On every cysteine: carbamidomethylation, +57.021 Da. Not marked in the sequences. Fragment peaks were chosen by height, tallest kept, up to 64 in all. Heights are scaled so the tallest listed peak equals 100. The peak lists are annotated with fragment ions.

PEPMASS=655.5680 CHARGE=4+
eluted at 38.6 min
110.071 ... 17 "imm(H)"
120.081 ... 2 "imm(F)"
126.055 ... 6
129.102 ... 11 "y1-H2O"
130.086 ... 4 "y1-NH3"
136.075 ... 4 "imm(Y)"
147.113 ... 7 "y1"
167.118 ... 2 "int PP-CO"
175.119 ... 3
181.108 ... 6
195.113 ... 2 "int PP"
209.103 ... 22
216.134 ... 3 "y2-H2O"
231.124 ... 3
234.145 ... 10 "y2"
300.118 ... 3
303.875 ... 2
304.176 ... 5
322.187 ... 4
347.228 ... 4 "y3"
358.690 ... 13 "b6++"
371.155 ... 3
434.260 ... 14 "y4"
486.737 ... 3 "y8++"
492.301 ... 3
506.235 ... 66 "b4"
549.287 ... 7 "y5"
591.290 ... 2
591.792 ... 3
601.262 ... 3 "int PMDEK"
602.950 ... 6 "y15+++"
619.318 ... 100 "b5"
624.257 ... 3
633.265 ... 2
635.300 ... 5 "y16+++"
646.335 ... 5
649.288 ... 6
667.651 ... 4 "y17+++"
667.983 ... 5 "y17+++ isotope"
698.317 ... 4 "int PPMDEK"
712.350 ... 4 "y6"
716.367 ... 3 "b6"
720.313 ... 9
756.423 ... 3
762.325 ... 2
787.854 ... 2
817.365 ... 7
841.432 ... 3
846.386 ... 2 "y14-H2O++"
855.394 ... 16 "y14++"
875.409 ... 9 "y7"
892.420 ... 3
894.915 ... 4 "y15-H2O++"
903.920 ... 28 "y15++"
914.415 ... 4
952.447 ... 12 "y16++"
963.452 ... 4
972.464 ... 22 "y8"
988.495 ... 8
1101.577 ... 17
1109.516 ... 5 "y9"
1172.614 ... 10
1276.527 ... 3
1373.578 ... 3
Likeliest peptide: RSFDIPPPPMDEKHPYYN(deam)SISK 99%
Mods: deamidation on N18 | Molecular formula: C119H175N29O36S | Share of listed intensity explained: 71% | Protein match: Phosphoglycerate mutase 2 (PGAM2, P15259) | Residues: 117-138 | Species: Homo sapiens | Measured neutral mass: 2618.243 Da

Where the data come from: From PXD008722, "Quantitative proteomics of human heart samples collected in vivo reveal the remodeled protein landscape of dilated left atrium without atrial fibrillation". Sample organism: Homo sapiens. Recorded for this sample: material: right atrium biopsy; clinical group: mitral valve regurgitation; fraction: 1. enzyme=trypsin. For these measurements the instrument was Q Exactive and fragmentation was done by HCD.